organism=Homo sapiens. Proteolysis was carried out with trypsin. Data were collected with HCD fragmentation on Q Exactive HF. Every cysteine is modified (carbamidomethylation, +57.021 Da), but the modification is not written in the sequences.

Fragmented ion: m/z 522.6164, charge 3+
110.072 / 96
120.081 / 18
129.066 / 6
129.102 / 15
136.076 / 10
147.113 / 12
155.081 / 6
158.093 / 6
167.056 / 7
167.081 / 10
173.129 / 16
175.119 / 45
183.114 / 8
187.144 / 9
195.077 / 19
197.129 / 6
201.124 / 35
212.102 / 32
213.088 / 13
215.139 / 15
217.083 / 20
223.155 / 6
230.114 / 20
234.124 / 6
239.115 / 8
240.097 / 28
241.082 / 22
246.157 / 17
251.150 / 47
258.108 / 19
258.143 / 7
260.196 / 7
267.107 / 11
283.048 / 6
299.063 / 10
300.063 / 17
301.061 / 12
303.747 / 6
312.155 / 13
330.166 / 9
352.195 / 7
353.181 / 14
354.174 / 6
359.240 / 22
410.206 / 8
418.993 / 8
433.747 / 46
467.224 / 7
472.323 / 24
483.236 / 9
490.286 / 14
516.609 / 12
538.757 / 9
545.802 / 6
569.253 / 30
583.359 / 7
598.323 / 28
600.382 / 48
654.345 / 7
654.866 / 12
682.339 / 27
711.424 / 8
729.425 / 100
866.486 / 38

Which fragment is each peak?
imm H = 110.072, y1-NH3+ = 158.093, int LS-CO = 173.129, y1+ = 175.119, int LS-H2O = 183.114, int LS = 201.124, int SE = 217.083, int LH-CO = 223.155, a2+ = 230.114, int HE-CO = 239.115, b2-H2O+ = 240.097, b2-NH3+ = 241.082, y2+ = 246.157, int LH = 251.150, b2+ = 258.108, int HE = 267.107, int ELS-H2O = 312.155, int ELS = 330.166, b3-H2O+ = 353.181, y3+ = 359.240, b7-H2O++ = 410.206, y7++ = 433.747, int SELH = 467.224, y4+ = 472.323, y8++ = 490.286, prec-H2O+++ = 516.609, b9-H2O++ = 538.757, y9-H2O++ = 545.802, b5-H2O+ = 569.253, y5-NH3+ = 583.359, y10++ = 598.323, y5+ = 600.382, y11++ = 654.866, b6-H2O+ = 682.339, y6+ = 729.425, y7+ = 866.486

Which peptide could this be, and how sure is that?
QELSELHEQLLAR
Posterior probability: 0.99

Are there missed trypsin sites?
Zero missed sites.

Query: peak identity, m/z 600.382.
The signal at m/z 600.382 is annotated y5+: the last 5 residues (QLLAR), charge 1+.